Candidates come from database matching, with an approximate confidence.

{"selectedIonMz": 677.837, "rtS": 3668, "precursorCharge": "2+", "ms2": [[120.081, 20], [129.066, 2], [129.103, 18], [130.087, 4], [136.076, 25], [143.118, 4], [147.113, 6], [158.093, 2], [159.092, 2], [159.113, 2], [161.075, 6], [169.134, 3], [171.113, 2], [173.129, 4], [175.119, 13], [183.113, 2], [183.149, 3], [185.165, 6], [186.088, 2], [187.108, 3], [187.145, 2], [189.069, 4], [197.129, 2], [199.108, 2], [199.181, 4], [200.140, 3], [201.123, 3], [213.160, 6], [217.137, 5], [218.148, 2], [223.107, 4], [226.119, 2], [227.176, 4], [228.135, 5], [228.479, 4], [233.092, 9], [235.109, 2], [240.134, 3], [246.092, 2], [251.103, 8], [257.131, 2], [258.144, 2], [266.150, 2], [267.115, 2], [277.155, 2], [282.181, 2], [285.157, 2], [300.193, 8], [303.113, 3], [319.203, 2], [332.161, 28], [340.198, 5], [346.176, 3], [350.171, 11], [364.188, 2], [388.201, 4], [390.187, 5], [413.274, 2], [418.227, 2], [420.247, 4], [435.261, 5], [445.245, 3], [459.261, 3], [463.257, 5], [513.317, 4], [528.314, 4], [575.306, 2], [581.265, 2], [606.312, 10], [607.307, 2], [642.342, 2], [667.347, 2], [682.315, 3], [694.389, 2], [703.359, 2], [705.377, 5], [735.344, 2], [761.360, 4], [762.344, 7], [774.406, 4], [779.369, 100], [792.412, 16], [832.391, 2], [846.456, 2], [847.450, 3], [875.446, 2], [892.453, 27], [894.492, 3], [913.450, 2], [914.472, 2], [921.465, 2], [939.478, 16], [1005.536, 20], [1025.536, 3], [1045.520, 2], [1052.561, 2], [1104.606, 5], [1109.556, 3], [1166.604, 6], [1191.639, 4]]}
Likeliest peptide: GMGGLFSVGETTAK - 99%
Calculated mass: 1353.6599 Da
Bonds covered: 11 of 13
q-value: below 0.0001
Protein match: Mitochondrial inner membrane m-AAA protease component AFG3L2 (AFG3L2, Q9Y4W6)
Taxon: Homo sapiens
Precursor neutral mass: 1353.659 Da
Residues whose order the peaks leave open: G1-M2, G9-E10
Identified fragments:
- 120.08: imm F
- 129.10: y(1)-H2O
- 130.09: y(1)-NH3
- 147.11: y(1)
- 161.08: a(2)
- 189.07: b(2)
- 200.14: y(2)-H2O
- 201.12: y(2)-NH3
- 218.15: y(2)
- 228.14: int GGL
- 246.09: b(3)
- 303.11: b(4)
- 319.20: y(3)
- 388.20: y(8)-NH3++
- 420.25: y(4)
- 606.31: y(6)
- 705.38: y(7)
- 774.41: y(8)-H2O
- 792.41: y(8)
- 921.47: y(9)-H2O
- 939.48: y(9)
- 1052.56: y(10)
- 1166.60: y(12)

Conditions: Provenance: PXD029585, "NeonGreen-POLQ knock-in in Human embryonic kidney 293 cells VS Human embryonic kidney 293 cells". Species: Homo sapiens. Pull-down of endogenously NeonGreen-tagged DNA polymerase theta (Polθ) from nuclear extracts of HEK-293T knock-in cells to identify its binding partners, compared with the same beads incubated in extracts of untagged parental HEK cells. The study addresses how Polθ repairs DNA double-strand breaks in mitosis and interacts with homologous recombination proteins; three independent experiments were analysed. The sample: strain: HEK-293T; material: nuclear extract; extract: mNeonGreen-Trap immunoprecipitation. The proteins had been digested by trypsin. Instrument and fragmentation method: Orbitrap Exploris 480, HCD.